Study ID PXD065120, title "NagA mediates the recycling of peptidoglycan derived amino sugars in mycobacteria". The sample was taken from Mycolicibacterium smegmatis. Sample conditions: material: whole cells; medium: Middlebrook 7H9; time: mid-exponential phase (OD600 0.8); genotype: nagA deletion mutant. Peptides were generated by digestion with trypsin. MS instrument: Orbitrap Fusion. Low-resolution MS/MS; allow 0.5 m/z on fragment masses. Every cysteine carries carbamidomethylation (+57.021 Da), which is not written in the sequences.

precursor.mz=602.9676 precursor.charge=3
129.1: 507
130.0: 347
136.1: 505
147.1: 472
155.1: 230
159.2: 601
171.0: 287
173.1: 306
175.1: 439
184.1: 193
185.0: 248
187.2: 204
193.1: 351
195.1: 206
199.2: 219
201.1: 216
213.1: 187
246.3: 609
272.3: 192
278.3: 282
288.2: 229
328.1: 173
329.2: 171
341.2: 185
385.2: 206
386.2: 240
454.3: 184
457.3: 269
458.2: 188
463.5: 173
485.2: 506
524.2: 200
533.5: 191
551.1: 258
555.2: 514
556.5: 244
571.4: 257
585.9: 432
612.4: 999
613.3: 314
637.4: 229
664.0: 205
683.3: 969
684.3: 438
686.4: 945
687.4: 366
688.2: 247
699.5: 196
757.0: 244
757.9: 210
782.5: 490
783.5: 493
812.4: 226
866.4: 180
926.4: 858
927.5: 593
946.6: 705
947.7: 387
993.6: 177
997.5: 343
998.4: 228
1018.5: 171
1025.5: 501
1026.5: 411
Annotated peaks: 175.1 -> y1+ +R; 555.2 -> y4+ +PPW; 278.3 -> y4++; 612.4 -> y5+ +G; 683.3 -> y6+ +A; 782.5 -> y7+ +V; 386.2 -> b4+; 485.2 -> b5+ +V; 812.4 -> b8+ +PDD; 926.4 -> b10+ +GG; 1025.5 -> b11+ +V; 129.1 -> a1+; 457.3 -> a5+; 159.2 -> imm. W; 684.3 -> y6+ isotope; 927.5 -> b10+ isotope; 1026.5 -> b11+ isotope
First choice: RGDGVPDDGGVVAGPPWR - firm
Calculated mass: 1805.8809 Da
Error: +0.0 ppm
Share of listed intensity explained: 40%
Protein: FAD dependent oxidoreductase (MSMEI_0621, I7FWQ6)
Protein's organism: Mycolicibacterium smegmatis
Observed mass: 1805.881 Da